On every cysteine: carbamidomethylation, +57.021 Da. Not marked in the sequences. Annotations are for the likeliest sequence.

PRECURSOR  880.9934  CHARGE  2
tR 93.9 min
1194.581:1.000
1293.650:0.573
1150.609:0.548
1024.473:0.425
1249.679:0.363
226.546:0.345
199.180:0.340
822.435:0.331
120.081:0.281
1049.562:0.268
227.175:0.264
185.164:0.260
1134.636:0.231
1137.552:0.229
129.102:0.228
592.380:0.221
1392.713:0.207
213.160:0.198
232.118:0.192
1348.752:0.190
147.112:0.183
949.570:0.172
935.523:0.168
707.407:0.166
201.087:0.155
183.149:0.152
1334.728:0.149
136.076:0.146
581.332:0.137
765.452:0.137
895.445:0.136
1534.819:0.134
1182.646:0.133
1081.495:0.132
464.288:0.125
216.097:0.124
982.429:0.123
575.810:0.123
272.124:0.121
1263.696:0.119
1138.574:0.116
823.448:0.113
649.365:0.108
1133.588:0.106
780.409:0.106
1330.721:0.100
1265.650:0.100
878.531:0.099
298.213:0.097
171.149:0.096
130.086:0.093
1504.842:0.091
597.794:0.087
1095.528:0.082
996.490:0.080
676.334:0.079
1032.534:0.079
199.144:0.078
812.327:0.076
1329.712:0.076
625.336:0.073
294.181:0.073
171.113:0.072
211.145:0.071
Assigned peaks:
- y1 +K, 147.112
- y2 +F, 294.181
- y5 +TSV, 581.332
- y7 +AI, 765.452
- y8 +L, 878.531
- y9 +A, 949.570
- y11 +GQ, 1134.636
- y12 +E, 1263.696
- y13 +A, 1334.728
- y15 +AE, 1534.819
- b2 +LI, 227.175
- b3 +A, 298.213
- y1-H2O, 129.102
- y1-NH3, 130.086
- b11-H2O, 1049.562
- a2, 199.180
- internal AEA, 272.124
- immonium F, 120.081
Candidate: LIAEAEGQALAITSVFK - confident, 99%
PTMs: none
Calculated mass: 1759.9720 Da
Bond coverage: 11 of 16
Protein match: Membrane protease subunit, stomatin/prohibitin (Ferpe_0943, H9UC10)
Location: 228-244
Organism: Fervidobacterium pennivorans
Precursor neutral mass: 1759.972 Da
Order taken from the database: G7-Q8, A11-I12, T13-V15
Likely interfering peptide: VLLDAHMDEIGVVVTNIDDKGFLK, charge 3, m/z 881.13; its peaks: b2 213.160, y4 464.288, y5 592.380, b6 649.365, y6 707.407, b7 780.409, y7 822.435, y8 935.523, b9 1024.473, b10 1137.552, y10 1150.609, b11 1194.581, y11 1249.679, b12 1293.650, y12 1348.752, b13 1392.713, y14 1504.842

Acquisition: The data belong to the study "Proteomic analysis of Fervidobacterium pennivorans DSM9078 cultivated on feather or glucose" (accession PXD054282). Species of origin: Fervidobacterium pennivorans DSM 9078. Cleaved with trypsin. The measurements were made on Orbitrap Exploris 480.